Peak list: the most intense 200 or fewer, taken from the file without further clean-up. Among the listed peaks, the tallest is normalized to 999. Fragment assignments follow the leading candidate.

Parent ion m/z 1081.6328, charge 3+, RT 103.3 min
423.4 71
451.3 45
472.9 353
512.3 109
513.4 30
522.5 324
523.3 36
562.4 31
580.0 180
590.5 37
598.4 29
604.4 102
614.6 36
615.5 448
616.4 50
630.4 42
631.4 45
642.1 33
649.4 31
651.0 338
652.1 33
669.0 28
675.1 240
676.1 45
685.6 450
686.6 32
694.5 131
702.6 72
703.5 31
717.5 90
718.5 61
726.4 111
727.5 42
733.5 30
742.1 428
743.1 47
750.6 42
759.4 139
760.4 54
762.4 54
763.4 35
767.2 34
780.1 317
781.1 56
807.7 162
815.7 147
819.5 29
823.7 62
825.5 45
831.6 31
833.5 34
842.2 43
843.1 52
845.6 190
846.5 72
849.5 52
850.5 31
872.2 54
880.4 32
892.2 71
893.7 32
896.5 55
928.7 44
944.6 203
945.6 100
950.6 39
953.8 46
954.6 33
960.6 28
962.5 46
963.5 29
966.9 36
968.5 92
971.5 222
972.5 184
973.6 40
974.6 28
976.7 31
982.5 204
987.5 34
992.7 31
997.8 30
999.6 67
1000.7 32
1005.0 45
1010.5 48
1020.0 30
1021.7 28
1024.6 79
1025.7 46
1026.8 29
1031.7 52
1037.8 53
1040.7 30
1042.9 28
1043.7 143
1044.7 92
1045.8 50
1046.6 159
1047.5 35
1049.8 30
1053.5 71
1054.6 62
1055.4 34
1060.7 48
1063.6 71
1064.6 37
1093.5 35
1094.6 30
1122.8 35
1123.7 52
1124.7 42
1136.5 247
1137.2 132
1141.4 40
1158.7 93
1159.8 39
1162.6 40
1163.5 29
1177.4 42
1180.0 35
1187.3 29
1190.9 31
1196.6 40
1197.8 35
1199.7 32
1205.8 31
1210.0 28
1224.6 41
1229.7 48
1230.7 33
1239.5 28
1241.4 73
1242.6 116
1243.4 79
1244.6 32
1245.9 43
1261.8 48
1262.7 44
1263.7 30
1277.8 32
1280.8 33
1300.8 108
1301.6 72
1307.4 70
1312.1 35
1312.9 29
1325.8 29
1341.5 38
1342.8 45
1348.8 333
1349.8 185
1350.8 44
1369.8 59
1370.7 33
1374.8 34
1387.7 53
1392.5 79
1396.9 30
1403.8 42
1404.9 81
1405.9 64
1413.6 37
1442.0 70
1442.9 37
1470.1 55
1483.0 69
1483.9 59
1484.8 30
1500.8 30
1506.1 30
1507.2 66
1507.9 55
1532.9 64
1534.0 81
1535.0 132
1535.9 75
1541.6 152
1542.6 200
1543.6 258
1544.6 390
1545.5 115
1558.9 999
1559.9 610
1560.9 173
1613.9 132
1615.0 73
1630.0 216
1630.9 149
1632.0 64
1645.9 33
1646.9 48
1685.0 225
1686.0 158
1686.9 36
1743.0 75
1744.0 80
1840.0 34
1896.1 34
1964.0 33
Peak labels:
- b6++, 472.9
- y4, 512.3
- y4 13C, 513.4
- b7++, 522.5
- b8++, 580.0
- b3, 604.4
- b9++, 615.5
- b10++, 651.0
- y12++, 675.1
- b11++, 694.5
- b4, 717.5
- y6, 726.4
- y6 13C, 727.5
- y14++, 780.1
- y15++, 815.7
- y7, 825.5
- b5, 845.6
- b5 13C, 846.5
- y8, 896.5
- b6, 944.6
- b6 13C, 945.6
- y9, 1024.6
- b7, 1043.7
- b7 13C, 1044.7
- y10, 1123.7
- y10 13C, 1124.7
- b8, 1158.7
- b8 13C, 1159.8
- b9, 1229.7
- b9 13C, 1230.7
- b10, 1300.8
- b10 13C, 1301.6
- y12, 1348.8
- y12 13C, 1349.8
- b11-H2O, 1369.8
- b11-H2O 13C, 1370.7
- b11, 1387.7
- b12, 1500.8
- b27++, 1535.0
- y14, 1558.9
- y14 13C, 1559.9
- b13, 1613.9
- b13 13C, 1615.0
- y15, 1630.0
- y15 13C, 1630.9
- b14, 1685.0
- b14 13C, 1686.0
- y16, 1743.0
- y16 13C, 1744.0
Best hit: [+304.2071]-LGEIQVVDAASLLAPLPQVQAVTISHIR
Match confidence: confident
PTMs: a TMTpro tag on the N-terminus | Chemical formula: C140[13C]7H249N37[15N]2O42 | Calculated monoisotopic mass: 3241.8723 Da | Mass error: +1.3 ppm | Matched intensity: 46% | Cleavages seen: 20 of 27 | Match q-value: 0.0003 | Source protein: Cytosolic endo-beta-N-acetylglucosaminidase (ENGASE, Q8NFI3) | Residues: 601-628 | Organism: Homo sapiens | Residues whose order the peaks leave open: L1-E3, P15-L16, P17-Q18, T23-I24, S25-I27

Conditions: The sample comes from Homo sapiens. Recorded for this sample: material: retina (macular punch inferior to fovea); mixed in multiplex: post-mortem interval 12 h and 18 h, 7 donors; fraction: high pH fraction 32% acetonitrile. Protein digestion was performed with trypsin. Precursors were fragmented using CID; instrument: Orbitrap Eclipse. Fragment m/z values are accurate only to about 0.5.